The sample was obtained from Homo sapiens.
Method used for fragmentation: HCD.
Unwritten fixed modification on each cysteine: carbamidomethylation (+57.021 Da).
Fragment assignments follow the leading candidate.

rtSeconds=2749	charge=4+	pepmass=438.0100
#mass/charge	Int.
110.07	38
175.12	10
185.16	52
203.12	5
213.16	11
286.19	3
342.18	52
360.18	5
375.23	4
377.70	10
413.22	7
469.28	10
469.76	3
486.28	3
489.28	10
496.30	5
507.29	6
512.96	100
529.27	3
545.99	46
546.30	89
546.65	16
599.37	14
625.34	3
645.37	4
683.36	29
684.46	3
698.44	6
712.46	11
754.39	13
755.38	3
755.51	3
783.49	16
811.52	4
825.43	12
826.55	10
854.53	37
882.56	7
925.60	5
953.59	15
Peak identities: y1 +R = 175.12, y3 +SL = 375.23, y4 +N = 489.28, y5 +G = 546.30, y6 +H = 683.36, y6^2 = 342.18, y7 +A = 754.39, y7^2 = 377.70, y8 +A = 825.43, y8^2 = 413.22, y9^2 +I = 469.76, y5-NH3 = 529.27, y12-NH3^2 = 645.37, internal VL-CO = 185.16, internal VL = 213.16, immonium H = 110.07
ID: KEGKRVLIAAHGNSLR [very high]
Mods: none
Calculated mass: 1748.0169 Da
Backbone bonds with an ion: 8 of 15
Protein: Phosphoglycerate mutase 1 (PGAM1, P18669)
Residues: 176-191
Organism: Homo sapiens